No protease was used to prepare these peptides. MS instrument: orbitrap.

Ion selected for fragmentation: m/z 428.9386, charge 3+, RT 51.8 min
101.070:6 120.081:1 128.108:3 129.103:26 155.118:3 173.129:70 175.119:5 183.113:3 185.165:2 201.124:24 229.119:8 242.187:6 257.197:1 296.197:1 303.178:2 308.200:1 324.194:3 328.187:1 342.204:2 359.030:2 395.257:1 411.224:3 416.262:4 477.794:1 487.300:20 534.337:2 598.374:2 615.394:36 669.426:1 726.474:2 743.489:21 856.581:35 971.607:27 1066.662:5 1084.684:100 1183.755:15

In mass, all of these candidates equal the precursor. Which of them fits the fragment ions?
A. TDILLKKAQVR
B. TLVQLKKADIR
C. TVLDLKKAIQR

Select C (TVLDLKKAIQR).

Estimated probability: 99%
Ion assignments: y1 (175.12), y2 (303.18), y3 (416.26), y4 (487.30), y5 (615.39), y5^2 (308.20), y6 (743.49), y7 (856.58), y8 (971.61), y9 (1084.68), y10 (1183.76), y10^3 (395.26), b2 (201.12), y5-NH3 (598.37), y8-NH3^2 (477.79), y9-NH3^2 (534.34), b2-H2O (183.11), b3-H2O (296.20), b4-H2O (411.22), a2 (173.13), int LD (229.12), int LK (242.19), int KK (257.20), int VLD (328.19), int LDL (342.20), imm. Q (101.07)